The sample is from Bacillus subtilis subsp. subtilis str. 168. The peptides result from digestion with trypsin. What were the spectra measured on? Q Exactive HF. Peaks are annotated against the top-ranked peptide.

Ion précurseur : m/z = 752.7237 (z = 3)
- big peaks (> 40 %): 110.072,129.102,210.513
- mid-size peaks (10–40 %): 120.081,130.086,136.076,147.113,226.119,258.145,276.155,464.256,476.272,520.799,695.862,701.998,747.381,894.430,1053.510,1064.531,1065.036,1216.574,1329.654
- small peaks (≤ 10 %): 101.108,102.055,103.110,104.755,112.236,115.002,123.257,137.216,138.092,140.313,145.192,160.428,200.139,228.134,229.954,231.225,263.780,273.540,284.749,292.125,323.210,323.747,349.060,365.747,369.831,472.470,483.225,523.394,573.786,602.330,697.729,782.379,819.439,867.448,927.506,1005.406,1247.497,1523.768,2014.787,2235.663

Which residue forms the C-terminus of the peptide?
Lysine (K)

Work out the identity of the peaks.
147.113: y1
276.155: y2
476.272: y4
867.448: y7
1053.510: y9
1216.574: y10
1329.654: y11
894.430: y15++
1064.531: y18++
927.506: b8
464.256: b8++
520.799: b9++
602.330: b10++
129.102: y1-H2O
130.086: y1-NH3
258.145: y2-H2O
226.119: b2-NH3
101.108: a1
200.139: internal NL-CO
228.134: internal NL
102.055: immonium E
110.072: immonium H
136.076: immonium Y
1065.036: y18++ 13C

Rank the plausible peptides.
KNLLAYSHLYGELYDSLEK
Assignment confidence: near certain